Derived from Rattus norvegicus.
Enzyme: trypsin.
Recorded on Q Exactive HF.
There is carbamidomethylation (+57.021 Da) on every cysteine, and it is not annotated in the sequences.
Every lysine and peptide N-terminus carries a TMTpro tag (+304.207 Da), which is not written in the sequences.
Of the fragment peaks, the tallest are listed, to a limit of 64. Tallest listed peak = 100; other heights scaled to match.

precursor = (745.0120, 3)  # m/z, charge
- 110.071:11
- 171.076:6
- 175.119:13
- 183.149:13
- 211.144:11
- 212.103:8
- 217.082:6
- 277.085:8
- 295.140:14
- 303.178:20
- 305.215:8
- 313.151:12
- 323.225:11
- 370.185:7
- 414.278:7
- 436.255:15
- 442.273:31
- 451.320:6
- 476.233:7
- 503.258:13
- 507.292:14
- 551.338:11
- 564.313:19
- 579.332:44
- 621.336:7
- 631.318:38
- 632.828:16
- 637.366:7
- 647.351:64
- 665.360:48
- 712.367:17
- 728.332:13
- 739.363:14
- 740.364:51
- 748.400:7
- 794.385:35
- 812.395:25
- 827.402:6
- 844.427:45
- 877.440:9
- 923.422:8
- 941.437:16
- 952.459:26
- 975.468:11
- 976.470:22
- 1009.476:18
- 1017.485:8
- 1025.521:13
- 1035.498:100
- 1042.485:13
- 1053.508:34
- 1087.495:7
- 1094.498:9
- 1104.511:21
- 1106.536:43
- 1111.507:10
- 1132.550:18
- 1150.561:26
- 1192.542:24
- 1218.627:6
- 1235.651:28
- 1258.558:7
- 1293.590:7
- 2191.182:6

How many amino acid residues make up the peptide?
18 residues in total.

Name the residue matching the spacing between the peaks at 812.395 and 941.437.
Measured gap 129.042 versus residue mass 129.043: a match to glutamate (E).

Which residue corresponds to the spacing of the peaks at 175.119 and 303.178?
Taking the difference yields 128.059, in agreement with glutamine (Q), residue mass 128.059.

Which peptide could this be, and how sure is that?
MAGTM(+15.99)ETSEMVNGAAEQR (prob. 99%)

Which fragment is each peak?
b4-H2O 647.351
b4 665.360
y8 844.427
y6 631.318
b5-H2O 794.385
b5 812.395
y10 1104.511
y2 303.178
b3 564.313
b6 941.437
b1 436.255
b2 507.292
b7 1042.485
y4 503.258
y7-NH3 728.332
y1 175.119
y9 975.468
b8-H2O 1111.507
b6-CH4SO 877.440
whole tag 305.215
b6-H2O 923.422
b9 1258.558
b5-CH4SO 748.400
a4 637.366
y8-NH3 827.402

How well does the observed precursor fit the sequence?
Since the calculated m/z is 745.0121, the error works out to -0.2 ppm.

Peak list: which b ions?
b1, b2, b3, b4, b5, b6, b7 and b9.